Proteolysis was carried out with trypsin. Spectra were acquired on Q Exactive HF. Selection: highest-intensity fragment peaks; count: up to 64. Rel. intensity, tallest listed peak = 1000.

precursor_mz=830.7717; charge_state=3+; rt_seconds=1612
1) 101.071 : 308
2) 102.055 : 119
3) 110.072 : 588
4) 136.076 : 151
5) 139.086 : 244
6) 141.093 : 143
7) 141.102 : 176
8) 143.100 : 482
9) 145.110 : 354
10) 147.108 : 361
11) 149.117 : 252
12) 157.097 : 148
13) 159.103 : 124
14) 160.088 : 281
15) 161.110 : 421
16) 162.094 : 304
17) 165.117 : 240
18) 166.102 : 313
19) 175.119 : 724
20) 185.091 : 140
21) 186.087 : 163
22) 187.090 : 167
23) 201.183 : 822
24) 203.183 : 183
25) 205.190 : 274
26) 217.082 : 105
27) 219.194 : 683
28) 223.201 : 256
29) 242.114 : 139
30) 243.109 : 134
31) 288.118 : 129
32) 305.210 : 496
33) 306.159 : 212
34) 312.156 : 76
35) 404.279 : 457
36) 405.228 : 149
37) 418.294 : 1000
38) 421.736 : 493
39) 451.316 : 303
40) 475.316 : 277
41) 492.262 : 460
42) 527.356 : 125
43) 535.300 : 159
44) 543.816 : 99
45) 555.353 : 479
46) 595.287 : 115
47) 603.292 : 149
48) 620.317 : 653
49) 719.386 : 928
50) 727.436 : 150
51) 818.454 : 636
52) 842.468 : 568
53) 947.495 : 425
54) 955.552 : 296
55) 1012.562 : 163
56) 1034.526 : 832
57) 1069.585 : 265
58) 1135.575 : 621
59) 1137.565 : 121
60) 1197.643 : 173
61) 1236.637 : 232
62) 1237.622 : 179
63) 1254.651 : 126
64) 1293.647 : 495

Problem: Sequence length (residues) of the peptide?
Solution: The peptide has 21 residues.

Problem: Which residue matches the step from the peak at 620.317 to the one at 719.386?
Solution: A gap of 99.069 fits valine (V), residue mass 99.068.

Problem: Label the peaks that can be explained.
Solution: 175.119 y(1); 306.159 y(2); 405.228 y(3); 492.262 y(4); 620.317 y(5); 719.386 y(6); 818.454 y(7); 947.495 y(8); 1034.526 y(9); 1135.575 y(10); 1236.637 y(11); 1293.647 y(12); 418.294 b(1); 555.353 b(2); 727.436 b(4); 842.468 b(5); 421.736 b(5)(2+); 955.552 b(6); 1012.562 b(7); 1069.585 b(8); 535.300 b(8)(2+); 1197.643 b(9); 603.292 y(5)-NH3; 527.356 a(2); 186.087 int. GQ; 217.082 int. SE; 243.109 int. GGQ; 288.118 int. TAD; 101.071 Imm-Q; 102.055 Imm-E; 110.072 Imm-H; 305.210 intact tag

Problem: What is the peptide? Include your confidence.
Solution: [+304.2054]-LHTADLGGQGTTSEVVQSVMR
Assignment confidence: secure

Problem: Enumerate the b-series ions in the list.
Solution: b1, b2, b4, b5, b6, b7, b8 and b9.

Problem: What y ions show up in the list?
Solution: y1, y2, y3, y4, y5, y6, y7, y8, y9, y10, y11 and y12.